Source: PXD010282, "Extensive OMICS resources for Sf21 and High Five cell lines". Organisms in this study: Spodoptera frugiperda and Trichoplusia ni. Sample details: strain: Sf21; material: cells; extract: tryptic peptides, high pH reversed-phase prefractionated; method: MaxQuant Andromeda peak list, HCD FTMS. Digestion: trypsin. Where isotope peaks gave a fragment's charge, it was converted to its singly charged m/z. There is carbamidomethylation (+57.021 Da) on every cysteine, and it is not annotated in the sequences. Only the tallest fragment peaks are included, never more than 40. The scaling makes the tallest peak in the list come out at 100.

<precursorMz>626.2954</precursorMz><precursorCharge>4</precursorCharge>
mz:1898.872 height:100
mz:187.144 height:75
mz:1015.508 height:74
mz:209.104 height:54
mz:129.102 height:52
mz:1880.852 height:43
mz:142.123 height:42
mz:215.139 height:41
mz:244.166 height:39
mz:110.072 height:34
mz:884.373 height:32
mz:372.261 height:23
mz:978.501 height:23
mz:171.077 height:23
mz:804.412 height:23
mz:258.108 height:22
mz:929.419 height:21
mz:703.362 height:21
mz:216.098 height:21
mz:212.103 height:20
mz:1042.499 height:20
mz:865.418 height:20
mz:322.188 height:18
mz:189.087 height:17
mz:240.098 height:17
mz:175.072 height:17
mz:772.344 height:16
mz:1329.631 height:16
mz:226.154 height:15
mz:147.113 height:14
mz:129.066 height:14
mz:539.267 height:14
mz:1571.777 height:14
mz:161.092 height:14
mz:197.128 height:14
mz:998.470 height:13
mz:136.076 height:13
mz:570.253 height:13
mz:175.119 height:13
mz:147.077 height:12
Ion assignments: 147.113 y(1)+, 244.166 y(2)+, 372.261 y(3)+, 703.362 y(6)+, 804.412 y(7)+, 1015.508 y(9)+, 1329.631 y(12)+, 1571.777 y(14)+, 1898.872 y(17)+, 215.139 b(2)+, 129.102 y(1)-H2O+, 226.154 y(2)-H2O+, 998.470 y(9)-NH3+, 1880.852 y(17)-H2O+, 197.128 b(2)-H2O+, 187.144 a(2)+, 147.077 internal-SS-CO, 161.092 internal-TS-CO, 171.077 internal-TS-H2O, 175.072 internal-SS, 189.087 internal-TS, 212.103 internal-NP, 216.098 internal-TN, 240.098 internal-EQ-H2O, 258.108 internal-EQ, 570.253 internal-PDDNK
Top hit: ITSSTNPDDNKGEQPNTSEDKPK
How sure: 0.90
Modifications: none
Elemental formula: C101H164N30O44
Precursor error: +0.3 ppm
Backbone bonds with an ion: 10 of 22
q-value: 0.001
Cleavage: one end was not made by the enzyme